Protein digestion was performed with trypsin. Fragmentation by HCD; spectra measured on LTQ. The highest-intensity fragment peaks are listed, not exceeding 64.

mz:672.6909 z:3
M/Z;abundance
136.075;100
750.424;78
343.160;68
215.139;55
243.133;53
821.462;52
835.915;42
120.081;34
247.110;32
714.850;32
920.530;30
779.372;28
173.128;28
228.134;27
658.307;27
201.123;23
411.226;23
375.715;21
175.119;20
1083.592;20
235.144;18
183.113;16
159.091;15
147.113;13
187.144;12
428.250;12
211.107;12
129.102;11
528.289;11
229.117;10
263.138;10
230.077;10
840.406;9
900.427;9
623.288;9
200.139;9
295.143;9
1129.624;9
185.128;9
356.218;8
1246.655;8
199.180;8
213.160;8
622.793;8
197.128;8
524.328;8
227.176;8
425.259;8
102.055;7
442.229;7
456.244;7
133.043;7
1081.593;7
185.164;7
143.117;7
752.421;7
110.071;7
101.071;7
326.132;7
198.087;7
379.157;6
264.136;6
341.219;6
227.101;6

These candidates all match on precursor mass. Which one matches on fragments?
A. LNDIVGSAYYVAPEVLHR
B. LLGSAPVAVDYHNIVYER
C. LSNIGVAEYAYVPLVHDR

Select A (LNDIVGSAYYVAPEVLHR).

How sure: high, 99%
Fragment matches: imm. Y 136.075 | y6+ 750.424 | b3+ 343.160 | y7+ 821.462 | y8+ 920.530 | b2+ 228.134 | int DI-CO 201.123 | y6++ 375.715 | y1+ 175.119 | y9+ 1083.592 | int YV-CO 235.144 | a4+ 428.250 | b2-NH3+ 211.107 | int DI 229.117 | int YV 263.138 | int ND 230.077 | a2+ 200.139 | y10+ 1246.655 | int IV 213.160 | y4+ 524.328 | y3+ 425.259 | imm. E 102.055 | int NDIV 442.229 | b4+ 456.244 | int IV-CO 185.164 | imm. H 110.071 | b3-NH3+ 326.132 | int PE 227.101